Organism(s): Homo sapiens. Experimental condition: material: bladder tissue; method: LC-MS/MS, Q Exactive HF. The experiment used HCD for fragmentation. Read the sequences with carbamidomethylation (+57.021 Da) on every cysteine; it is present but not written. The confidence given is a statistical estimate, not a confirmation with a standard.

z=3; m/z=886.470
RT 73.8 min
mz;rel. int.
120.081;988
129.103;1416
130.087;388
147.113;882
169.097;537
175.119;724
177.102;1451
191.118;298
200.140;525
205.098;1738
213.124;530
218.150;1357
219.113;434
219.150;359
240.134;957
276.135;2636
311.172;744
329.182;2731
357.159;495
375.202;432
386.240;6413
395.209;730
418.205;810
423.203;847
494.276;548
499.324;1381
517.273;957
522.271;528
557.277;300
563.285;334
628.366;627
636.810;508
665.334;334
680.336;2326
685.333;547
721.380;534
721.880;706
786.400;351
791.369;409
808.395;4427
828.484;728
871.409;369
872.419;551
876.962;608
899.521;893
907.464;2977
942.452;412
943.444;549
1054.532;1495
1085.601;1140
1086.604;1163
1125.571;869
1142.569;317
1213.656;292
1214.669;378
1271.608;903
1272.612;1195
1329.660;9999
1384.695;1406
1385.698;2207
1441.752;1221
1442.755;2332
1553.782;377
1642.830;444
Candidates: {"KIEITM(+15.99)RKAEPMQWASLELPAAK": 0.90}
Molecular formula: C118H197N31O34S2; Monoisotopic mass: 2656.4081 Da; Bond coverage: 10 of 22; Precursor neutral mass: 2656.388 Da; Residues whose order the peaks leave open: K1-E10, P11-M12, S16-L17, P20-A21
Labelled peaks: y1 at 147.113 | y2 at 218.150 | y4 at 386.240 | y5 at 499.324 | y6 at 628.366 | y8 at 828.484 | y9 at 899.521 | y10 at 1085.601 | y11 at 1213.656 | y13 at 1441.752 | y13++ at 721.380 | y1-H2O at 129.103 | y1-NH3 at 130.087 | y2-H2O at 200.140 | y16-NH3++ at 876.962 | internal PAA at 240.134 | internal KAE-H2O at 311.172 | internal KAE at 329.182 | internal PMQ at 357.159 | y13++ M+1 at 721.880 | y10 M+1 at 1086.604 | y11 M+1 at 1214.669